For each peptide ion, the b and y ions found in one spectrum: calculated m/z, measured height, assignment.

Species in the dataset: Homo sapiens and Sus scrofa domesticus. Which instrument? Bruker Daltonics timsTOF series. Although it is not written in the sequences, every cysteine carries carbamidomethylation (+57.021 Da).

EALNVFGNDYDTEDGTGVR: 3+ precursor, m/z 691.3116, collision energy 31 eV
mz=367.18 int=79 y7^2+
mz=428.21 int=40 b4
mz=432.26 int=62 y4
mz=475.21 int=50 y9^2+
mz=489.28 int=79 y5
mz=527.28 int=37 b5
mz=604.30 int=100 y6
mz=614.26 int=66 y11^2+
mz=674.35 int=87 b6
mz=699.79 int=85 y13^2+
mz=731.37 int=61 b7
mz=733.35 int=50 y7
mz=773.33 int=65 y14^2+
mz=834.40 int=41 y8
mz=949.42 int=58 y9
mz=960.44 int=34 b9
mz=1341.56 int=21 y12

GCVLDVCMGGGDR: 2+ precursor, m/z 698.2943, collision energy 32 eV
mz=218.06 int=60 b2
mz=317.13 int=42 b3
mz=347.17 int=47 y3
mz=404.19 int=37 y4
mz=430.21 int=32 b4
mz=461.21 int=100 y5
mz=545.24 int=80 b5
mz=592.25 int=53 y6
mz=644.31 int=9 b6
mz=752.28 int=53 y7
mz=851.35 int=67 y8
mz=966.38 int=57 y9
mz=1079.46 int=37 y10
mz=1178.53 int=45 y11

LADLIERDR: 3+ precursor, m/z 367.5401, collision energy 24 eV
mz=290.15 int=26 y2
mz=401.23 int=82 y6^2+
mz=406.24 int=52 b7^2+
mz=413.24 int=35 b4
mz=446.25 int=44 y3
mz=458.75 int=77 y7^2+
mz=463.75 int=42 b8^2+
mz=494.26 int=100 y8^2+
mz=575.29 int=25 y4
mz=688.37 int=31 y5
mz=801.46 int=49 y6

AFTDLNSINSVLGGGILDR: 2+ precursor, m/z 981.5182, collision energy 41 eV
mz=320.16 int=55 b3
mz=403.23 int=27 y3
mz=435.19 int=38 b4
mz=516.31 int=38 y4
mz=548.27 int=48 b5
mz=573.34 int=35 y5
mz=630.36 int=8 y6
mz=662.31 int=54 b6
mz=687.38 int=100 y7
mz=749.35 int=50 b7
mz=800.46 int=38 y8
mz=862.43 int=46 b8
mz=899.53 int=44 y9
mz=976.47 int=81 b9
mz=986.56 int=38 y10
mz=1100.61 int=67 y11
mz=1213.69 int=74 y12
mz=1275.66 int=22 b12
mz=1300.72 int=18 y13
mz=1414.76 int=48 y14

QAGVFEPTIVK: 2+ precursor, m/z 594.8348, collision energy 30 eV
mz=356.19 int=58 b4
mz=557.37 int=54 y5
mz=686.41 int=100 y6
mz=833.48 int=91 y7
mz=989.57 int=71 y9

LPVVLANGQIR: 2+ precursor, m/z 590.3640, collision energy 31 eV
mz=211.14 int=44 b2
mz=310.21 int=44 b3
mz=409.28 int=36 b4
mz=416.26 int=33 y3
mz=473.28 int=26 y4
mz=522.36 int=39 b5
mz=587.33 int=52 y5
mz=658.36 int=100 y6
mz=771.45 int=46 y7
mz=870.52 int=20 y8
mz=892.53 int=11 b9
mz=969.58 int=32 y9
mz=1005.61 int=35 b10

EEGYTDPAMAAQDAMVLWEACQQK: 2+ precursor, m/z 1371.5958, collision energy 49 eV
mz=563.26 int=64 y4
mz=580.22 int=34 b5
mz=634.30 int=52 y5
mz=695.25 int=51 b6
mz=763.34 int=76 y6
mz=863.34 int=73 b8
mz=949.42 int=28 y7
mz=994.38 int=87 b9
mz=1062.50 int=100 y8
mz=1136.46 int=84 b11
mz=1161.57 int=42 y9
mz=1292.61 int=61 y10
mz=1363.65 int=93 y11
mz=1450.58 int=45 b14

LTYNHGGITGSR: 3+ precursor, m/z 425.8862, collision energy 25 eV
mz=392.71 int=77 y8^2+
mz=420.22 int=53 y4
mz=449.73 int=60 y9^2+
mz=531.26 int=77 y10^2+
mz=533.30 int=48 y5
mz=581.78 int=100 y11^2+
mz=590.33 int=56 y6
mz=647.35 int=100 y7
mz=743.35 int=40 b7
mz=784.41 int=43 y8
mz=898.45 int=30 y9

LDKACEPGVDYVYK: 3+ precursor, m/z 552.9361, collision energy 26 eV
mz=310.18 int=85 y2
mz=357.21 int=60 b3
mz=359.17 int=53 b6^2+
mz=393.71 int=60 y6^2+
mz=407.69 int=42 b7^2+
mz=409.24 int=100 y3
mz=428.25 int=54 b4
mz=436.20 int=81 b8^2+
mz=470.74 int=87 y8^2+
mz=485.74 int=19 b9^2+
mz=572.31 int=41 y4
mz=588.28 int=59 b5
mz=687.33 int=84 y5
mz=714.85 int=73 y12^2+
mz=717.32 int=85 b6
mz=772.36 int=42 y13^2+
mz=786.40 int=49 y6
mz=843.42 int=69 y7
mz=871.40 int=40 b8
mz=940.48 int=74 y8
mz=970.47 int=55 b9
mz=1347.62 int=37 b12